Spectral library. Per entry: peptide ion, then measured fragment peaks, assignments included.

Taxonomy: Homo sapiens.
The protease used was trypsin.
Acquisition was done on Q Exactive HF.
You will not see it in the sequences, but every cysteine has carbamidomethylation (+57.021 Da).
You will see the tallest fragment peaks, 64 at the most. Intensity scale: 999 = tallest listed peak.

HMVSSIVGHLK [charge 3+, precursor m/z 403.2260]
147.113|601[y1+] 157.012|487 158.093|176
167.094|222 173.128|257 175.120|552
178.062|225 185.080|999 185.167|244
193.108|553 195.088|986 210.533|213
210.563|204 231.113|316 234.148|261
244.165|230 251.150|241 260.197|281[y2+]
269.104|717[b2+] 288.202|285 294.154|817[internal VGH]
308.173|658[internal GHL] 338.966|215 350.168|455[b3-H2O+]
368.178|347[b3+] 374.818|189 390.829|195
397.251|248[y3+] 404.950|200 407.243|252[internal IVGH]
419.242|351 420.989|307 437.194|258[b4-H2O+]
438.266|170 454.281|724[y4+] 456.293|246
463.202|266 506.217|366 524.226|531[b5-H2O+]
534.076|186 542.237|344[b5+] 553.345|887[y5+]
586.274|232 656.891|207 705.413|354
985.100|229
Estimated confidence: 0.99

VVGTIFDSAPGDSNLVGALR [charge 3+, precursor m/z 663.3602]
147.112|84 159.076|80[internal GT] 171.149|360[a2+]
173.130|192 175.120|541[y1+] 185.164|484[internal LV-CO]
187.071|80 197.129|117[internal TI-H2O] 199.144|212[b2+]
202.083|229[internal SN] 213.161|266[internal LV] 215.138|148[internal TI]
216.097|90 217.137|99 227.104|98
240.133|115 254.150|95 270.106|302
271.177|89[y2-NH3+] 288.202|116[y2+] 333.121|79
339.200|140[b4-H2O+] 353.219|104 357.141|88[internal PGDS]
357.214|97[b4+] 361.192|212 365.148|116
416.263|947[y4+] 453.170|87 454.166|83
471.178|144 474.283|265 515.334|999[y5+]
516.322|220 541.288|80[y11-NH3++] 549.798|297[y11++]
550.307|146 551.320|115 584.267|90[internal PGDSNL]
599.332|203 628.415|261[y6+] 637.354|264
686.377|242 738.399|109 742.465|130[y7+]
829.496|237[y8+] 852.427|178 853.443|144
854.434|124 890.465|96[b9+] 944.485|122
964.455|112 981.491|142 984.501|92[y10-NH3+]
1001.535|289[y10+] 1002.516|113 1081.550|118[y11-NH3+]
1098.580|453[y11+] 1099.605|249 1149.535|150
1150.540|150 1164.745|85 1167.501|229
1168.551|171
Estimated confidence: 0.90